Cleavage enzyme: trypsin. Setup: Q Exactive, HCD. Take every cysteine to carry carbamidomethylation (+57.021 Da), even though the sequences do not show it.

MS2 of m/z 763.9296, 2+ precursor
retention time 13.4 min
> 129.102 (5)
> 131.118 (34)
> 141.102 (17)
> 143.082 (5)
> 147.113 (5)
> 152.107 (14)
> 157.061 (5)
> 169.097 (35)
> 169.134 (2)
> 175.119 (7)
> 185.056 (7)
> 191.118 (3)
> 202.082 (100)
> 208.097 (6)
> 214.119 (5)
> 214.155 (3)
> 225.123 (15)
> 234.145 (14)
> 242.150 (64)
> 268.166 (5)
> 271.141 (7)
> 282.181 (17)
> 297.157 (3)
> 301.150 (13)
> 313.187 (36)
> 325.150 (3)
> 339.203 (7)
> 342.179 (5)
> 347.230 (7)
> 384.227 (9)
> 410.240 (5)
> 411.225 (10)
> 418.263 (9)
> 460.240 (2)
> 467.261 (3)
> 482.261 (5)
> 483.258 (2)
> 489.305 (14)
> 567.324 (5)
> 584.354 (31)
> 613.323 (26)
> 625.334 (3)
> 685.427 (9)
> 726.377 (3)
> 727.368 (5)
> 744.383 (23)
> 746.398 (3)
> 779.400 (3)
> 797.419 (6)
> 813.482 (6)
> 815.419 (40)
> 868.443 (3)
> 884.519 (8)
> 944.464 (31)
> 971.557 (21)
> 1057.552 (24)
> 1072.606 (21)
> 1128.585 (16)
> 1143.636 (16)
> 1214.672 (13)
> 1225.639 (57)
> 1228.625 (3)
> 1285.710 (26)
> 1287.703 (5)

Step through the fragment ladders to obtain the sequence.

Precursor (2+) at m/z 763.9296: neutral mass 1525.845 Da.

We read the y series from the C-terminus, starting from water plus a proton (19.018):
y1 147.113: +128.095 = K
y2 234.145: +87.032 = S
y3 347.230: +113.085 = L/I
y4 418.263: +71.033 = A
y5 489.305: +71.042 = A
y? 685.427: +196.122 = tentatively P + V, order unknown
y? 813.482: +128.055 = Q
y? 884.519: +71.037 = A
y? 971.557: +87.038 = S
y? 1072.606: +101.049 = T
y? 1143.636: +71.030 = A
y? 1214.672: +71.036 = A
y? 1285.710: +71.038 = A
What is left from the last y ion to MH+: 241.14 = tentatively L/I + Q, order unknown

Starting from a proton (1.007), the b series reads from the N-terminus:
b2 242.150: +241.143 = tentatively L/I + Q, order unknown
b3 313.187: +71.037 = A
b4 384.227: +71.040 = A

Putting the steps together: <gap 241.143>AAATSAQ<gap 196.122>AALSK. This is not a full sequence. L = Leu or Ile.

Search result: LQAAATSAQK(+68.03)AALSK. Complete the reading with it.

241.143 = LQ (calculated 241.143)
196.122 = K(+68.03) (calculated 196.121)
Total: 1525.846 Da calculated, 1525.845 Da from the precursor.

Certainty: confident
Annotation: {"242.15": "b2", "313.19": "b3", "1285.71": "y13", "971.56": "y9", "1072.61": "y10", "1143.64": "y11", "225.12": "b2-17", "234.15": "y2", "489.31": "y5", "1214.67": "y12", "685.43": "y6", "418.26": "y4", "384.23": "b4", "884.52": "y8", "347.23": "y3", "271.14": "int. QAA", "339.20": "int. K(+68.03)AA", "813.48": "y7", "129.10": "y1-18", "147.11": "y1", "342.18": "int. QAAA", "214.12": "int. AAA", "467.26": "int. AQK(+68.03)A", "214.16": "a2", "625.33": "b7-18", "483.26": "int. SAQK(+68.03)"}